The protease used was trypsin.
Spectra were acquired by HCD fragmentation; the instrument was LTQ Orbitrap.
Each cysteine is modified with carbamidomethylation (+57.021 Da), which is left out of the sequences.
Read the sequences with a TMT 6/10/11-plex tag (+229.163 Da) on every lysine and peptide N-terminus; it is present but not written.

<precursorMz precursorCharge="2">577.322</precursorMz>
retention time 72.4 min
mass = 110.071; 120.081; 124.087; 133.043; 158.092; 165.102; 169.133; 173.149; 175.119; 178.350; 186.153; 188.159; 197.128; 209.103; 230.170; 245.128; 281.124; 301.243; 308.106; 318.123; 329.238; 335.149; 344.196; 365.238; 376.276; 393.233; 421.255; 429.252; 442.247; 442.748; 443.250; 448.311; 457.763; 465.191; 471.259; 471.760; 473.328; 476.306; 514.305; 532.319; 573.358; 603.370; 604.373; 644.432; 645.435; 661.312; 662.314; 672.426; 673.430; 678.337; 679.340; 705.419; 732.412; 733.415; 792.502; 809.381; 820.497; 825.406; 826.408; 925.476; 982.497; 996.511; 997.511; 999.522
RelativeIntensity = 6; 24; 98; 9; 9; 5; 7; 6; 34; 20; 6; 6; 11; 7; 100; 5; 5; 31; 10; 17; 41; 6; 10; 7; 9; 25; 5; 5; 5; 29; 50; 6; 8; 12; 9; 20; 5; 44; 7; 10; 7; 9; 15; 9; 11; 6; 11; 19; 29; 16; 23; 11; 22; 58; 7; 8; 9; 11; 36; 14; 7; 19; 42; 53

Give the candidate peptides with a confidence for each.
* VFPVFCR (0.99)

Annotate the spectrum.
* 175.119 = y1
* 335.149 = y2
* 678.337 = y5
* 825.406 = y6
* 329.238 = b1
* 476.306 = b2
* 573.358 = b3
* 672.426 = b4
* 158.092 = y1-NH3
* 318.123 = y2-NH3
* 465.191 = y3-NH3
* 661.312 = y5-NH3
* 301.243 = a1
* 448.311 = a2
* 644.432 = a4
* 344.196 = int(FPV)
* 120.081 = immonium F
* 133.043 = immonium C(cam)
* 230.170 = intact tag

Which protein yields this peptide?
Zinc finger MYND domain-containing protein 10 (ZMYND10, O75800, Homo sapiens), residues 85 to 91.

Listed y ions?
y1, y2, y5 and y6.